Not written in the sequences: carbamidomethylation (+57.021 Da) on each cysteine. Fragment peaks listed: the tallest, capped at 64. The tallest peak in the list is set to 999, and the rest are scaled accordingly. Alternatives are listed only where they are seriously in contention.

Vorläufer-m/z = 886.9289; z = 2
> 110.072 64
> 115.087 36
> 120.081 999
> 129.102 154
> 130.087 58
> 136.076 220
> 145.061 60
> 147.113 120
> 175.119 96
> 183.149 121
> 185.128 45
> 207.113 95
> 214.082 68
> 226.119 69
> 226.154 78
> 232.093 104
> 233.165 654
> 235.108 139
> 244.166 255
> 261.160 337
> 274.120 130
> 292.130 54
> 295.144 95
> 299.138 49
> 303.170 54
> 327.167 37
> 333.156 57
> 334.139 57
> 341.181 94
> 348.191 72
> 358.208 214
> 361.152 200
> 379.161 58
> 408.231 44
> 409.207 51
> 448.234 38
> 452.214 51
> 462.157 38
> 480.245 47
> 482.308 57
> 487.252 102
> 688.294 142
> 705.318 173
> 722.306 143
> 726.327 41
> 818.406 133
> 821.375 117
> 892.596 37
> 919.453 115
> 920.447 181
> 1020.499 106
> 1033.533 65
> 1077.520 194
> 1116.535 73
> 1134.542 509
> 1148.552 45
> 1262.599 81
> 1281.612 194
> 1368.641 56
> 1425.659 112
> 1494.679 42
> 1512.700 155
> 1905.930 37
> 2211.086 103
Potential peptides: {"LAYYNDIVVGAVCCR": "90%"}
Modified residues: only the fixed ones
Elemental formula: C77H121N21O23S2
Matched intensity: 15%
Precursor neutral mass: 1771.843 Da
What each peak is:
> 110.072 64 (unassigned)
> 115.087 36 (unassigned)
> 120.081 999 (unassigned)
> 129.102 154 (unassigned)
> 130.087 58 (unassigned)
> 136.076 220 (Y immonium)
> 145.061 60 (unassigned)
> 147.113 120 (unassigned)
> 175.119 96 (y1)
> 183.149 121 (unassigned)
> 185.128 45 (b2)
> 207.113 95 (unassigned)
> 214.082 68 (unassigned)
> 226.119 69 (unassigned)
> 226.154 78 (unassigned)
> 232.093 104 (unassigned)
> 233.165 654 (unassigned)
> 235.108 139 (unassigned)
> 244.166 255 (unassigned)
> 261.160 337 (unassigned)
> 274.120 130 (unassigned)
> 292.130 54 (unassigned)
> 295.144 95 (unassigned)
> 299.138 49 (unassigned)
> 303.170 54 (unassigned)
> 327.167 37 (unassigned)
> 333.156 57 (unassigned)
> 334.139 57 (unassigned)
> 341.181 94 (unassigned)
> 348.191 72 (b3)
> 358.208 214 (unassigned)
> 361.152 200 (unassigned)
> 379.161 58 (unassigned)
> 408.231 44 (unassigned)
> 409.207 51 (unassigned)
> 448.234 38 (unassigned)
> 452.214 51 (y8-NH3++)
> 462.157 38 (unassigned)
> 480.245 47 (unassigned)
> 482.308 57 (unassigned)
> 487.252 102 (unassigned)
> 688.294 142 (unassigned)
> 705.318 173 (unassigned)
> 722.306 143 (y6)
> 726.327 41 (unassigned)
> 818.406 133 (unassigned)
> 821.375 117 (y7)
> 892.596 37 (unassigned)
> 919.453 115 (unassigned)
> 920.447 181 (y8)
> 1020.499 106 (unassigned)
> 1033.533 65 (y9)
> 1077.520 194 (unassigned)
> 1116.535 73 (unassigned)
> 1134.542 509 (unassigned)
> 1148.552 45 (y10)
> 1262.599 81 (y11)
> 1281.612 194 (unassigned)
> 1368.641 56 (unassigned)
> 1425.659 112 (y12)
> 1494.679 42 (unassigned)
> 1512.700 155 (unassigned)
> 1905.930 37 (unassigned)
> 2211.086 103 (unassigned)

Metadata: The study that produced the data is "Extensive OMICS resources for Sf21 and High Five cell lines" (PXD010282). Organisms in this study: Spodoptera frugiperda and Trichoplusia ni. Recorded for this sample: strain: Sf21; material: cells; extract: tryptic peptides, high pH reversed-phase prefractionated; method: MaxQuant Andromeda peak list, HCD FTMS. Digestion: trypsin. Note that fragments of known charge are reported as if singly charged.